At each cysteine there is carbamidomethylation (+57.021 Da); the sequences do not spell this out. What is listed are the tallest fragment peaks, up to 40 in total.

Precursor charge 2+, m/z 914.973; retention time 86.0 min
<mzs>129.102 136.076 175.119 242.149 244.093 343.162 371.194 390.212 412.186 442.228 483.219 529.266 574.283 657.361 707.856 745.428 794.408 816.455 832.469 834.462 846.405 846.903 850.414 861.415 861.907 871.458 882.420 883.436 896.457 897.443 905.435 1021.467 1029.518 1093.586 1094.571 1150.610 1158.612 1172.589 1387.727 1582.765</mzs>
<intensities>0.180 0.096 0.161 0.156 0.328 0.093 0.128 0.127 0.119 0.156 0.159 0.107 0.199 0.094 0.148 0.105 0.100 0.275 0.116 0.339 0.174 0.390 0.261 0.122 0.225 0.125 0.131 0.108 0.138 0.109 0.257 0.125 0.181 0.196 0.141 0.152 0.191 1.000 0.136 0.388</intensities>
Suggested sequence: IQEASKPETIINDTNR 99%
Modified residues: none | Matched intensity: 31% | Bonds covered: 8 of 15 | Neutral mass: 1827.931 Da | Residues the ladder does not order: I1-Q2, P7-E8, T9-D13, T14-N15
Peak identities: 175.119 (y1); 242.149 (b2); 343.162 (IND internal); 371.194 (b3); 390.212 (y3); 442.228 (b4); 529.266 (b5); 657.361 (b6); 794.408 (y14(2+)); 883.436 (b8); 1172.589 (y10); 1387.727 (y12)

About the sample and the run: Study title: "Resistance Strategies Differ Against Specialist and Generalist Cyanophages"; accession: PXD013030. Experimental condition: organism: Synechococcus; treatment: cyanophage infection. Proteolysis was carried out with trypsin. Which instrument and fragmentation? Q Exactive and HCD.